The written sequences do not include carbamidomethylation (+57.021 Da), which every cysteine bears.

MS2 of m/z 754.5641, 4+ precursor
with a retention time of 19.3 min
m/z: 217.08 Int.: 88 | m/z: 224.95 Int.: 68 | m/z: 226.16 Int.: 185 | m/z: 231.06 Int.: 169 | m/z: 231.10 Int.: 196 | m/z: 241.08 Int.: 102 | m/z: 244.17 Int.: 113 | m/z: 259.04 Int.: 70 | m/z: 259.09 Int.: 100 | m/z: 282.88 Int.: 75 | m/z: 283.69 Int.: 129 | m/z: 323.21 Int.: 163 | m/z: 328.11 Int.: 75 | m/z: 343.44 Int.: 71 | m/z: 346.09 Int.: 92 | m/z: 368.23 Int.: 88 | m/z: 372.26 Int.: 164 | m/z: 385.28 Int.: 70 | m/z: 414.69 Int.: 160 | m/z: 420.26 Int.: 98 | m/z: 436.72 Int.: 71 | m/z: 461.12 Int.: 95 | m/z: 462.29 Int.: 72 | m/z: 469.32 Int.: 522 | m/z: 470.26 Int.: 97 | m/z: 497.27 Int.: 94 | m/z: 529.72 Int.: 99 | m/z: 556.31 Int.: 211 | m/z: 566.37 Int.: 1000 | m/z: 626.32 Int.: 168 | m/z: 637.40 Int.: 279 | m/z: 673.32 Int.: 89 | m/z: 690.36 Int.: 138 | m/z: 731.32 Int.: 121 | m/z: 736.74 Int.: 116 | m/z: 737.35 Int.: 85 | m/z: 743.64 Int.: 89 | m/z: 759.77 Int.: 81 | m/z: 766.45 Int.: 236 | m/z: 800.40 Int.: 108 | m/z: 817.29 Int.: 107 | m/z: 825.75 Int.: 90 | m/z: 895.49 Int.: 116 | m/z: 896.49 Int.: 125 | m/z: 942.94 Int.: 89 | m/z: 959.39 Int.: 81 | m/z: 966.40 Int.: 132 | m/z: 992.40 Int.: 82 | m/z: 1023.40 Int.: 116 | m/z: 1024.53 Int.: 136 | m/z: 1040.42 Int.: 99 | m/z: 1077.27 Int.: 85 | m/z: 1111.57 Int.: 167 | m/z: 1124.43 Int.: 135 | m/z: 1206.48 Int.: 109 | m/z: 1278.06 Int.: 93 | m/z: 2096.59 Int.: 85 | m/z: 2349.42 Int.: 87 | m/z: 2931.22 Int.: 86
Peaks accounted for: 372.26 = y3; 469.32 = y4; 566.37 = y5; 283.69 = y5 2+; 637.40 = y6; 766.45 = y7; 895.49 = y8; 1024.53 = y9; 1111.57 = y10; 1023.40 = y18 2+; 1124.43 = y20 2+; 323.21 = internal PPK; 346.09 = internal DDD; 368.23 = internal APAK; 420.26 = internal PPPK; 461.12 = internal DDDD; 497.27 = internal PAKAE; 626.32 = internal PAKAEE; 896.49 = y8 isotope
Rank 1: AAPAKAEESDDDDDDDDESEEEAPPPKK (prob. 0.90)
Mods: none | Calculated monoisotopic mass: 3014.2272 Da | Mass error: +0.0 ppm | Matched intensity: 49% | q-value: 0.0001 | From protein: Nucleolin (ncl, A0A671Z3U5) | Location: 101-128 | Order not shown by the fragments: A1-E8, S9-D10, D11-E18, P26-K28

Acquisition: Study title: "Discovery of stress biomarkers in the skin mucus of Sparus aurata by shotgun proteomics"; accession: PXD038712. The sample analysed here came from Sparus aurata. Recorded for this sample: material: skin mucus; treatment: hypoxia. Protease for the digest: trypsin. Instrument | Q Exactive.